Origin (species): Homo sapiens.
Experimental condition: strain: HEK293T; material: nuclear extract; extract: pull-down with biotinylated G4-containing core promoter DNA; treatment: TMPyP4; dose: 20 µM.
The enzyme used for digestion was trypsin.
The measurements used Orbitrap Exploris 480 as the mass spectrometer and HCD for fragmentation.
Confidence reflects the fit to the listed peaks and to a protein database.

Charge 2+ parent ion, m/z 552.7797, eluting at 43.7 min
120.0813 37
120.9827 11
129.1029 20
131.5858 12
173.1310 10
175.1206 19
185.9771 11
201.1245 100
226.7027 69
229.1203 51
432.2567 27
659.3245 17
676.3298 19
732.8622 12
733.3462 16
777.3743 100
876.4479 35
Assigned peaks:
175.1206	y1
201.1245	a2
229.1203	b2
432.2567	y4
676.3298	y6
777.3743	y7
876.4479	y8
Possible peptides:
1) DLVTEDTGVR | 99%
Modified residues: none; Theoretical neutral mass: 1103.5459 Da; Error: -0.9 ppm; Protein match: Nucleolar GTP-binding protein 2 (GNL2, Q13823); Protein's organism: Homo sapiens